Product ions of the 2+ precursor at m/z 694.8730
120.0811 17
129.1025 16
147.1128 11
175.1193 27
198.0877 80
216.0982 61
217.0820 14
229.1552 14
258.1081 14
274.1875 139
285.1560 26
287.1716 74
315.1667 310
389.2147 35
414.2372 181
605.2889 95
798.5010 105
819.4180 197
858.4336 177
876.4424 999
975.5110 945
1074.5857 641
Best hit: (+43.01)-TAVVVGTITDDVR (prob. 90%)
Calculated mass: 1387.7307 Da | Share of listed intensity explained: 95% | Bonds covered: 9 of 12 | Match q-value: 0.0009 | Organism: Homo sapiens | Residues whose order the peaks leave open: T1-A2, T7-I8, T9-D10
Fragment assignments: y1 = 175.1193, b2-H2O = 198.0877, b2 = 216.0982, int TD = 217.0820, y2 = 274.1875, a3 = 287.1716, b3 = 315.1667, y3 = 389.2147, b4 = 414.2372, y5 = 605.2889, y7 = 819.4180, y8-H2O = 858.4336, y8 = 876.4424, y9 = 975.5110, y10 = 1074.5857

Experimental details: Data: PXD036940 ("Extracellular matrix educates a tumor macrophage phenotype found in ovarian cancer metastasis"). The biological material was derived from Homo sapiens. Recorded for this sample: clinical group: ovarian cancer metastasis; extract: ECM enrichment, urea solubilization, trypsin digest. Proteins were cut into peptides with trypsin. Instrument = Q Exactive.